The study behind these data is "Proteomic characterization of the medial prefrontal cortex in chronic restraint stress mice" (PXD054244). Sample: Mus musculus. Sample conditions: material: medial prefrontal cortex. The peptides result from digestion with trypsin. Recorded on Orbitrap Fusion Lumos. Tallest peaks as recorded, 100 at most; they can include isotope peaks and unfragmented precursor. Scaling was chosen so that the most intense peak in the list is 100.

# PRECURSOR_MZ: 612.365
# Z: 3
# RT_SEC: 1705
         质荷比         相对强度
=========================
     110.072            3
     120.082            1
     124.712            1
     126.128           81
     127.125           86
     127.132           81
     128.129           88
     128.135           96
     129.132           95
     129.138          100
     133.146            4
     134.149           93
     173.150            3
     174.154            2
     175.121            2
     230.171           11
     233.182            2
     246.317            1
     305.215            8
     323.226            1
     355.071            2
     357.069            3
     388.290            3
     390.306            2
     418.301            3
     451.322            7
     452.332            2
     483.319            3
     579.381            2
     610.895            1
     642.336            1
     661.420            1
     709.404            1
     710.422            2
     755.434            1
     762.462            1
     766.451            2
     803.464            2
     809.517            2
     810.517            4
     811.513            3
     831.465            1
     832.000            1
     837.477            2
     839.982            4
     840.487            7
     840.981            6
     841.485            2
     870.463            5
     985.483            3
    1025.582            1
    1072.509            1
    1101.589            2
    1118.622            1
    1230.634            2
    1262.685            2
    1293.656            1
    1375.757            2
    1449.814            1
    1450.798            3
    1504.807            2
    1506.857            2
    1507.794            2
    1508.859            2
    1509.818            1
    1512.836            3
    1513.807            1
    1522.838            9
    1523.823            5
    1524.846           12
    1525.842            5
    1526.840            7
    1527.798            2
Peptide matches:
#1 [TMTpro]-LK[TMTpro]DC[Carbamidomethyl]MQK[TMTpro]: secure, 99%
Mods: a TMTpro tag on the N-terminus, a TMTpro tag on K2, carbamidomethylation on C4 and a TMTpro tag on K7 | Monoisotopic mass: 1834.0626 Da | Intensity explained: 84% | Backbone bonds with an ion: 6 of 6 | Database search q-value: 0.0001 | From protein: Microtubule-actin cross-linking factor 1, isoforms 1/2/3/4 (Macf1, Q9QXZ0) | Protein positions: 4862-4868 | Organism: Mus musculus | Order taken from the database: none
Fragment ions:
451.322 y1
579.381 y2
710.422 y3
870.463 y4
985.483 y5
709.404 y6^2
418.301 b1
483.319 b3^2
390.306 a1
305.215 tag ion
126.128 tag reporter
127.125 tag reporter
127.132 tag reporter
128.129 tag reporter
128.135 tag reporter
129.132 tag reporter
129.138 tag reporter
133.146 tag reporter
134.149 tag reporter